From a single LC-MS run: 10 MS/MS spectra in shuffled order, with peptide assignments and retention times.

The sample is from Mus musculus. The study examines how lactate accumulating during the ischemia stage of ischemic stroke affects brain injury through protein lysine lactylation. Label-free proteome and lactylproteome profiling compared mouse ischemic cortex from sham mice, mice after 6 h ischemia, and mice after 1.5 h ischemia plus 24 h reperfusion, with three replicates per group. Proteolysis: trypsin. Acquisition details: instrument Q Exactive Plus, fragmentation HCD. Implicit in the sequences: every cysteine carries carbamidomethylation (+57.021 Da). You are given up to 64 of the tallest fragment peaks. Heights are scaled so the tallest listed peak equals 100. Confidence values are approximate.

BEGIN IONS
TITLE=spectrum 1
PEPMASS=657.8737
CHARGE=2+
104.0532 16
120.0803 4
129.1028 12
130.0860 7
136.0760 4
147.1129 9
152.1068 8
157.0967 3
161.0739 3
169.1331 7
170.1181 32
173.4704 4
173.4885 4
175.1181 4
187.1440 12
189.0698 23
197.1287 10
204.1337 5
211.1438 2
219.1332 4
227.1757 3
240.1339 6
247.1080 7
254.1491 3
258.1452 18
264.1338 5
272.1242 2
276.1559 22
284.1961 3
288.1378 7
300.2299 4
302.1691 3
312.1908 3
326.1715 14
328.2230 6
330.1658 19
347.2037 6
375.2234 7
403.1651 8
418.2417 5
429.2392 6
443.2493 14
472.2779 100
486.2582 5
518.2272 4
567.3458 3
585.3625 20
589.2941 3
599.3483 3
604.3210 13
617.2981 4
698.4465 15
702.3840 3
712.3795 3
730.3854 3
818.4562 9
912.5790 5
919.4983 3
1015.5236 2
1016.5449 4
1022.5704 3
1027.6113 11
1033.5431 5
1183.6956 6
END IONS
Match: MGVDK[hydroxyisobutyryl]IIPVEK
Est. probability: 90%
Assignments: immonium M at 104.0532, y1-H2O at 129.1028, y1-NH3 at 130.0860, y1 at 147.1129, internal GV at 157.0967, a2 at 161.0739, internal PV-CO at 169.1331, b2 at 189.0698, internal PV at 197.1287, internal IP at 211.1438, internal II at 227.1757, y2-H2O at 258.1452, internal GVD at 272.1242, y2 at 276.1559, b3 at 288.1378, internal K[hydroxyisobutyryl]I-CO at 300.2299, internal DK[hydroxyisobutyryl]-CO at 302.1691, internal PVE at 326.1715, internal K[hydroxyisobutyryl]I at 328.2230, internal DK[hydroxyisobutyryl] at 330.1658, y3 at 375.2234, b4 at 403.1651, internal DK[hydroxyisobutyryl]I at 443.2493, y4 at 472.2779, internal GVDK[hydroxyisobutyryl] at 486.2582, y5-H2O at 567.3458, y5 at 585.3625, b5 at 617.2981, y6 at 698.4465, a6 at 702.3840, b6 at 730.3854, y7 at 912.5790, b9-NH3 at 1022.5704, y8 at 1027.6113, y10 at 1183.6956
RT (min): 30.7

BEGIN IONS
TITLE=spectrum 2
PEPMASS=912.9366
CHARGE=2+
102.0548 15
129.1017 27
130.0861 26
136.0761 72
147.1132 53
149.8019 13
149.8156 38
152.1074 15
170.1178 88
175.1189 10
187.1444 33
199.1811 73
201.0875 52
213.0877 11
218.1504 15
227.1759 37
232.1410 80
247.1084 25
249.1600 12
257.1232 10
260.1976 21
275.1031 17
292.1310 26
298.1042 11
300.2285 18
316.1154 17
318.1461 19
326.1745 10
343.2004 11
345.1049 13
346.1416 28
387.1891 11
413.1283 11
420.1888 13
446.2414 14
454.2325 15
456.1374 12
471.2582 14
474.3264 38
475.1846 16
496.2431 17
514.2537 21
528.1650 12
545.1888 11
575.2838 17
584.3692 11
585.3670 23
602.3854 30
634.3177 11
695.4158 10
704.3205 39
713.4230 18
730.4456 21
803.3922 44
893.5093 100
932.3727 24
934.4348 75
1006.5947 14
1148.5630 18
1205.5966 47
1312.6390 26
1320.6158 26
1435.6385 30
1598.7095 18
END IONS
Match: ILYDDGK[hydroxyisobutyryl]MVEEVDGR
Est. probability: 90%
Assignments: immonium E at 102.0548, immonium Y at 136.0761, y1 at 175.1189, a2 at 199.1811, b2 at 227.1759, y2 at 232.1410, internal DGK[hydroxyisobutyryl] at 387.1891, y4 at 446.2414, y5 at 575.2838, y6 at 704.3205, y7 at 803.3922, y8 at 934.4348, y9 at 1148.5630, y10 at 1205.5966, y11 at 1320.6158, y12 at 1435.6385, y13 at 1598.7095
RT (min): 29.0

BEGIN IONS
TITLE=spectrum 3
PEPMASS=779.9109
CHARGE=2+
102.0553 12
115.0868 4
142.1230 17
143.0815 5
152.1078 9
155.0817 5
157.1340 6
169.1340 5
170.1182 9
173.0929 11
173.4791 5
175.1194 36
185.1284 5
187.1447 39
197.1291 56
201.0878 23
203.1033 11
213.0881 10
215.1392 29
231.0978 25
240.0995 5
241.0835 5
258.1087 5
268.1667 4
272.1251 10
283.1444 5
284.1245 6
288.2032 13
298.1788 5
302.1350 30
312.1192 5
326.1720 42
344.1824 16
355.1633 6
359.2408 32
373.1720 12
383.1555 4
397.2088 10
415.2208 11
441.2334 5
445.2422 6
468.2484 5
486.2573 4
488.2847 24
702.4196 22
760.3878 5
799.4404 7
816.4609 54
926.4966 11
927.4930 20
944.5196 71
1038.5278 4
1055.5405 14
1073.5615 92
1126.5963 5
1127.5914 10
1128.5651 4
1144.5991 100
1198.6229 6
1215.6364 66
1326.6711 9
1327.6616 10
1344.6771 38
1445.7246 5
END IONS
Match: LTEAAEQNK[hydroxyisobutyryl]EAIR
Est. probability: 90%
Assignments: immonium E at 102.0553, internal AA-CO at 115.0868, internal AA at 143.0815, internal AI-CO at 157.1340, internal EA-CO at 173.0929, y1 at 175.1194, internal AI at 185.1284, a2 at 187.1447, b2-H2O at 197.1291, internal EA at 201.0878, internal TE-CO at 203.1033, internal TE-H2O at 213.0881, b2 at 215.1392, internal TE at 231.0978, internal EQ-H2O at 240.0995, internal EQ at 258.1087, internal EAA at 272.1251, internal TEA-H2O at 284.1245, y2 at 288.2032, internal TEA at 302.1350, b3-H2O at 326.1720, b3 at 344.1824, y3 at 359.2408, internal TEAA at 373.1720, b4-H2O at 397.2088, b4 at 415.2208, b5-H2O at 468.2484, b5 at 486.2573, y4 at 488.2847, y5 at 702.4196, y6-NH3 at 799.4404, y6 at 816.4609, y7-NH3 at 927.4930, y7 at 944.5196, y8 at 1073.5615, y9-H2O at 1126.5963, y9 at 1144.5991, y10 at 1215.6364, y11-H2O at 1326.6711, y11-NH3 at 1327.6616, y11 at 1344.6771, y12 at 1445.7246
RT (min): 14.8

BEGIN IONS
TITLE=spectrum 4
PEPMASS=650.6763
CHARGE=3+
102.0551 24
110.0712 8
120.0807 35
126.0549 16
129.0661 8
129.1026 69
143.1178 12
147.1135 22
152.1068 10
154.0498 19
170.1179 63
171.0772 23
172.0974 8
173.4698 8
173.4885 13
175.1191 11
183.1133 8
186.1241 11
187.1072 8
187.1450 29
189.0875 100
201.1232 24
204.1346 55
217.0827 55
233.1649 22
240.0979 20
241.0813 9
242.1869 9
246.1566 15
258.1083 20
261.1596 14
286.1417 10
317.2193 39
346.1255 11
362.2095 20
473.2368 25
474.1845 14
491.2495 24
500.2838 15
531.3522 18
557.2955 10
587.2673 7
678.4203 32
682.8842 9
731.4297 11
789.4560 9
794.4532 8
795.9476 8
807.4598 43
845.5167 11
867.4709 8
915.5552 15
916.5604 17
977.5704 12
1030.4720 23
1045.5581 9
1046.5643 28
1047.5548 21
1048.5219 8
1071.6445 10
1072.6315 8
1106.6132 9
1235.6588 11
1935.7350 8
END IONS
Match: SEEQLKEEGIEFK[hydroxyisobutyryl]IGK
Est. probability: 90%
Assignments: immonium E at 102.0551, immonium F at 120.0807, y1-H2O at 129.1026, y1 at 147.1135, y2-H2O at 186.1241, y2-NH3 at 187.1072, a2 at 189.0875, y2 at 204.1346, b2 at 217.0827, internal EQ-H2O at 240.0979, internal LK at 242.1869, internal EQ at 258.1083, y3 at 317.2193, b3 at 346.1255, internal FK[hydroxyisobutyryl] at 362.2095, b4 at 474.1845, internal EFK[hydroxyisobutyryl] at 491.2495, y4 at 531.3522, b5 at 587.2673, y5 at 678.4203, y6-H2O at 789.4560, y6 at 807.4598, y14++ at 867.4709, y8 at 977.5704, b9 at 1030.4720, y9 at 1106.6132, y10 at 1235.6588
RT (min): 27.6

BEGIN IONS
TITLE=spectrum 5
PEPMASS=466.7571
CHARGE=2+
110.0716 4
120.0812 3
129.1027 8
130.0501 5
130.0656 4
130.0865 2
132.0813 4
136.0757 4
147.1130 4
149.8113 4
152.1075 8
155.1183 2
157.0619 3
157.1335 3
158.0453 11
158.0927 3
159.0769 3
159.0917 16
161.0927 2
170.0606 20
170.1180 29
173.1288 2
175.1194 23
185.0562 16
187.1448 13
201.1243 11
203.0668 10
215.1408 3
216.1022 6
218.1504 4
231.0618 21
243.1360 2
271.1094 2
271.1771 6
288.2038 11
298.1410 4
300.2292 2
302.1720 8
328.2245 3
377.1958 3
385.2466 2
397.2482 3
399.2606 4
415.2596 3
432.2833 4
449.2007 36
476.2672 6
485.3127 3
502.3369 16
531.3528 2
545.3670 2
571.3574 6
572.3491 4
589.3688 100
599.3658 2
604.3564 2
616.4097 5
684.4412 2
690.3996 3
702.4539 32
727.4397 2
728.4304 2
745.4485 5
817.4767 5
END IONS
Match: DDISK[hydroxyisobutyryl]LR
Est. probability: 90%
Assignments: y1-NH3 at 158.0927, internal IS-CO at 173.1288, y1 at 175.1194, internal IS at 201.1243, a2 at 203.0668, b2 at 231.0618, y2-NH3 at 271.1771, y2 at 288.2038, internal K[hydroxyisobutyryl]L-CO at 300.2292, internal SK[hydroxyisobutyryl] at 302.1720, internal K[hydroxyisobutyryl]L at 328.2245, internal ISK[hydroxyisobutyryl]-H2O at 397.2482, internal ISK[hydroxyisobutyryl] at 415.2596, y3-NH3 at 485.3127, y3 at 502.3369, y4-H2O at 571.3574, y4 at 589.3688, y5-H2O at 684.4412, y5 at 702.4539, y6 at 817.4767
RT (min): 18.5

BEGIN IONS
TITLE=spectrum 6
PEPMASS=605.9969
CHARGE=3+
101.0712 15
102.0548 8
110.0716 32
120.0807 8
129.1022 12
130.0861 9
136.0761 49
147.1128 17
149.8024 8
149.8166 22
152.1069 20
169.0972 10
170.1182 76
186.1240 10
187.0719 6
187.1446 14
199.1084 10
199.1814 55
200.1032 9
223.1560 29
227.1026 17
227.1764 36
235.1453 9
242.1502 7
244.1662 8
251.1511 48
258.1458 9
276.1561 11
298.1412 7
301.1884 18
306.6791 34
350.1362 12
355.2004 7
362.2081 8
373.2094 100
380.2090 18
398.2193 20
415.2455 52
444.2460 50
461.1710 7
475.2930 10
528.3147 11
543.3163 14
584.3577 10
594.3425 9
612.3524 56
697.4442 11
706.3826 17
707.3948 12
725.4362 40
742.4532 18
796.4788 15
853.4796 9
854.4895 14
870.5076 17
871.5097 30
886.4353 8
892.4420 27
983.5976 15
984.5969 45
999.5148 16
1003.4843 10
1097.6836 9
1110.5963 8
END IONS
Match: HIFK[hydroxyisobutyryl]LAQGEYVAPEK
Est. probability: 90%
Assignments: immonium Q at 101.0712, immonium E at 102.0548, immonium H at 110.0716, immonium F at 120.0807, y1-H2O at 129.1022, y1-NH3 at 130.0861, immonium Y at 136.0761, y1 at 147.1128, internal AP at 169.0972, internal GE at 187.0719, internal PE-CO at 199.1084, internal AQ at 200.1032, a2 at 223.1560, internal PE at 227.1026, b2 at 251.1511, y2-H2O at 258.1458, y2 at 276.1561, internal APE at 298.1412, b4++ at 306.6791, internal GEY at 350.1362, y3-H2O at 355.2004, internal FK[hydroxyisobutyryl] at 362.2081, y3 at 373.2094, b3-H2O at 380.2090, b3 at 398.2193, y4 at 444.2460, internal IFK[hydroxyisobutyryl] at 475.2930, y5 at 543.3163, a4 at 584.3577, b4-H2O at 594.3425, b4 at 612.3524, a5 at 697.4442, y6 at 706.3826, b5 at 725.4362, b6 at 796.4788, y8 at 892.4420, y9-NH3 at 1003.4843, b9 at 1110.5963
RT (min): 25.8

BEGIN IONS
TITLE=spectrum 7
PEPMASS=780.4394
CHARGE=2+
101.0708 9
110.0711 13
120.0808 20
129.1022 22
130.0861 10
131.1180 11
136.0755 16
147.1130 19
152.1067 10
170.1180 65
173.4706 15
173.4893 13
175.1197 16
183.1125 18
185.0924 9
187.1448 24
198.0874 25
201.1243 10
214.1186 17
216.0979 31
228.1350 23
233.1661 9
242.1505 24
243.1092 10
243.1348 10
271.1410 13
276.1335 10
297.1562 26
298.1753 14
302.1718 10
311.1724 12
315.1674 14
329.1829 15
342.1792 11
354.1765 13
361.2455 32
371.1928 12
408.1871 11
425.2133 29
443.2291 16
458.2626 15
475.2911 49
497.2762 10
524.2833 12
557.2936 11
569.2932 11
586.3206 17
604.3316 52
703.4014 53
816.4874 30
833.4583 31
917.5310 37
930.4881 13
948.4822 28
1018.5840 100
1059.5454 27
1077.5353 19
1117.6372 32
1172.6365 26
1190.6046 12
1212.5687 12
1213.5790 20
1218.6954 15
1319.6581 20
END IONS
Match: AGVNTVTTLVENK[hydroxyisobutyryl]K
Est. probability: 90%
Assignments: a2 at 101.0708, y1-H2O at 129.1022, y1-NH3 at 130.0861, y1 at 147.1130, internal TV-H2O at 183.1125, internal NT-H2O at 198.0874, internal TV at 201.1243, internal VN at 214.1186, internal NT at 216.0979, b3 at 228.1350, internal GVN at 271.1410, internal VNT-H2O at 297.1562, internal TVT at 302.1718, internal VNT at 315.1674, internal NK[hydroxyisobutyryl] at 329.1829, b4 at 342.1792, y2 at 361.2455, b5-H2O at 425.2133, b5 at 443.2291, y3-NH3 at 458.2626, y3 at 475.2911, b6-H2O at 524.2833, internal VENK[hydroxyisobutyryl] at 557.2936, y4-H2O at 586.3206, y4 at 604.3316, y5 at 703.4014, y6 at 816.4874, y7 at 917.5310, y8 at 1018.5840, y9 at 1117.6372, y10 at 1218.6954
RT (min): 27.4

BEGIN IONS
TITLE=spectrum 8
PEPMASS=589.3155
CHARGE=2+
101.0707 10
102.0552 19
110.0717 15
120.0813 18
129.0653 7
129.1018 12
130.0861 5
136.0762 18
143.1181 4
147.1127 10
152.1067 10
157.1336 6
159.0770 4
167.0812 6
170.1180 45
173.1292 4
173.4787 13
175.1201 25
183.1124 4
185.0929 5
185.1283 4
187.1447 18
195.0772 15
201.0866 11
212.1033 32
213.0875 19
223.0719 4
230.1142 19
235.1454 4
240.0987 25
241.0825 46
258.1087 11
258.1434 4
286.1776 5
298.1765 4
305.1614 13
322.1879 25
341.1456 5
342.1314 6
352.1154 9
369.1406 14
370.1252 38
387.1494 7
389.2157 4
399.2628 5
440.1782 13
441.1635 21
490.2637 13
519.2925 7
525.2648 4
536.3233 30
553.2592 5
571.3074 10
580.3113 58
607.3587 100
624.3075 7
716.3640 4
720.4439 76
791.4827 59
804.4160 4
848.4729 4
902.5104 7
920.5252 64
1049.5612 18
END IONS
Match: QEEALAK[hydroxyisobutyryl]FR
Est. probability: 90%
Assignments: a1 at 101.0707, immonium E at 102.0552, immonium F at 120.0813, internal AL-CO at 157.1336, y1 at 175.1201, internal AL at 185.1283, internal EA at 201.0866, a2 at 230.1142, b2-H2O at 240.0987, b2-NH3 at 241.0825, b2 at 258.1087, internal AK[hydroxyisobutyryl] at 286.1776, y2-NH3 at 305.1614, y2 at 322.1879, b3-H2O at 369.1406, b3-NH3 at 370.1252, b3 at 387.1494, internal LAK[hydroxyisobutyryl] at 399.2628, b4-H2O at 440.1782, b4-NH3 at 441.1635, y3-NH3 at 519.2925, y3 at 536.3233, b5-H2O at 553.2592, precursor-H2O++ at 580.3113, y4 at 607.3587, b6-H2O at 624.3075, y5 at 720.4439, y6 at 791.4827, y7-H2O at 902.5104, y7 at 920.5252, y8 at 1049.5612
RT (min): 23.1

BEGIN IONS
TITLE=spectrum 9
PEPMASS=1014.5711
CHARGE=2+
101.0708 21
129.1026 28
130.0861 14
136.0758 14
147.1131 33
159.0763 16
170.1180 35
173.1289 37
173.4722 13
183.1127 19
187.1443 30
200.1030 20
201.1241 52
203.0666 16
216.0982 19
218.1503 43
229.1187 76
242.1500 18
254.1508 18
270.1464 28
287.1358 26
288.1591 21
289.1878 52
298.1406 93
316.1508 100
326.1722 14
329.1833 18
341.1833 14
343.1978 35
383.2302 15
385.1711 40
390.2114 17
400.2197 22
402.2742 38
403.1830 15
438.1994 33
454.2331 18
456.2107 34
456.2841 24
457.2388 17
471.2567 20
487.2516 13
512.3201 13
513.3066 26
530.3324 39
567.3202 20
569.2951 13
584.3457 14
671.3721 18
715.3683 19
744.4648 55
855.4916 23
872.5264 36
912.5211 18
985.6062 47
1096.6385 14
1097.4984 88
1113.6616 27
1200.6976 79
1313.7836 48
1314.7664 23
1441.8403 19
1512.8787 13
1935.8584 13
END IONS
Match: IDSLSAQLSQLQK[hydroxyisobutyryl]QLAAK
Est. probability: 90%
Assignments: immonium Q at 101.0708, y1-H2O at 129.1026, y1-NH3 at 130.0861, y1 at 147.1131, internal SA at 159.0763, internal AQ at 200.1030, a2 at 201.1241, internal DS at 203.0666, internal SQ at 216.0982, y2 at 218.1503, b2 at 229.1187, internal QL at 242.1500, internal SAQ at 287.1358, a3 at 288.1591, y3 at 289.1878, b3-H2O at 298.1406, b3 at 316.1508, internal QLS at 329.1833, internal QK[hydroxyisobutyryl] at 343.1978, internal LSAQ at 400.2197, y4 at 402.2742, internal DSLS at 403.1830, internal LQK[hydroxyisobutyryl] at 456.2841, internal QLSQ at 457.2388, internal QK[hydroxyisobutyryl]Q at 471.2567, y5-NH3 at 513.3066, y5 at 530.3324, b6-H2O at 569.2951, internal QLQK[hydroxyisobutyryl] at 584.3457, b7 at 715.3683, y6 at 744.4648, y7-NH3 at 855.4916, y7 at 872.5264, y8 at 985.6062, y9-NH3 at 1096.6385, y9 at 1113.6616, y10 at 1200.6976, y11 at 1313.7836, y12 at 1441.8403, y13 at 1512.8787
RT (min): 43.7

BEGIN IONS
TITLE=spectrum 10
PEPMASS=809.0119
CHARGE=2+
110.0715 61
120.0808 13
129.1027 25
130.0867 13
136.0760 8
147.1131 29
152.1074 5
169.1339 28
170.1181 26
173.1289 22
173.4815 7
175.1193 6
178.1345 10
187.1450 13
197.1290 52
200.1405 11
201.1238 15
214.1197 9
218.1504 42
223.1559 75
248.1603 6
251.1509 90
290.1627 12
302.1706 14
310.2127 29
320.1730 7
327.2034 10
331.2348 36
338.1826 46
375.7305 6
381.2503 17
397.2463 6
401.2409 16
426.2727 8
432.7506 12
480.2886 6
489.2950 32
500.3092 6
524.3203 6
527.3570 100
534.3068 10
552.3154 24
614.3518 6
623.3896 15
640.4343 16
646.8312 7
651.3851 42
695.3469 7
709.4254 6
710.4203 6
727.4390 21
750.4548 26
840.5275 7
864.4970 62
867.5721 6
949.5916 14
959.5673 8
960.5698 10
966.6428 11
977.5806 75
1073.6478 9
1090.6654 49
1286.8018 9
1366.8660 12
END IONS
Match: HLSK[hydroxyisobutyryl]VVNIIPVIAK
Est. probability: 90%
Assignments: immonium H at 110.0715, y1-H2O at 129.1027, y1-NH3 at 130.0867, y1 at 147.1131, internal PV-CO at 169.1339, internal PV at 197.1290, y2-H2O at 200.1405, y2-NH3 at 201.1238, internal VN at 214.1197, y2 at 218.1504, a2 at 223.1559, b2 at 251.1509, internal SK[hydroxyisobutyryl] at 302.1706, internal IPV at 310.2127, b3-H2O at 320.1730, internal VNI at 327.2034, y3 at 331.2348, b3 at 338.1826, internal PVIA at 381.2503, internal SK[hydroxyisobutyryl]V at 401.2409, internal VVNI at 426.2727, b7++ at 432.7506, b8-H2O++ at 480.2886, b8++ at 489.2950, internal SK[hydroxyisobutyryl]VV at 500.3092, a4 at 524.3203, y5 at 527.3570, b4-H2O at 534.3068, b4 at 552.3154, a5 at 623.3896, b5 at 651.3851, b13-NH3++ at 727.4390, b6 at 750.4548, b7 at 864.4970, y8 at 867.5721, a8 at 949.5916, b8-H2O at 959.5673, y9 at 966.6428, b8 at 977.5806, b9-NH3 at 1073.6478, b9 at 1090.6654, y12 at 1366.8660
RT (min): 37.7